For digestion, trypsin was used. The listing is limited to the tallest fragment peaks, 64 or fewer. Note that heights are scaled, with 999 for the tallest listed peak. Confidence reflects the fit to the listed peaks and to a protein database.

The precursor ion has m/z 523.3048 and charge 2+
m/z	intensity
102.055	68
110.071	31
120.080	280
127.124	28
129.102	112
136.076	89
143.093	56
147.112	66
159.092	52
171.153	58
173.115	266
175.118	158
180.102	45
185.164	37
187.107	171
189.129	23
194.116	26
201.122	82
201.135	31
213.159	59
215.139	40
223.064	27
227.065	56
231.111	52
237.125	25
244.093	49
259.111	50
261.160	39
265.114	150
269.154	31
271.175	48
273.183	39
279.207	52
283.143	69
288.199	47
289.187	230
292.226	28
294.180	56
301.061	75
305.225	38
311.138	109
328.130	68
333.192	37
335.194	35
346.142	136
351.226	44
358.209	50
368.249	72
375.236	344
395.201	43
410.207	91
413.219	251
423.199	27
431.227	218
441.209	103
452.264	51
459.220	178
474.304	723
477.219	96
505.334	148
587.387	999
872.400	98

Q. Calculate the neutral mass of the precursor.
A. Multiplying (m/z − 1.00728) by 2 gives a neutral mass of 1044.595 Da.

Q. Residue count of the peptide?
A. The peptide has 9 residues.

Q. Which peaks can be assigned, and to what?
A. 175.12 (y1), 288.20 (y2), 375.24 (y3), 474.30 (y4), 587.39 (y5), 259.11 (b2), 346.14 (b3), 459.22 (b4), 271.18 (y2-NH3), 358.21 (y3-NH3), 328.13 (b3-H2O), 441.21 (b4-H2O), 231.11 (a2), 431.23 (a4), 185.16 (internal IV-CO), 187.11 (internal VS), 201.12 (internal SI), 213.16 (internal IV), 120.08 (F immonium)

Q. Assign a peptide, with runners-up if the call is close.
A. [-17.0265]-QFSIIVSLR (confident, 99%)

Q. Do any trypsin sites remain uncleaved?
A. No missed sites.

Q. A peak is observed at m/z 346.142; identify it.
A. The ion b3 gives the peak at m/z 346.142; it corresponds to the first 3 residues (QFS), charge 1+.

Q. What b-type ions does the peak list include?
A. b2, b3 and b4.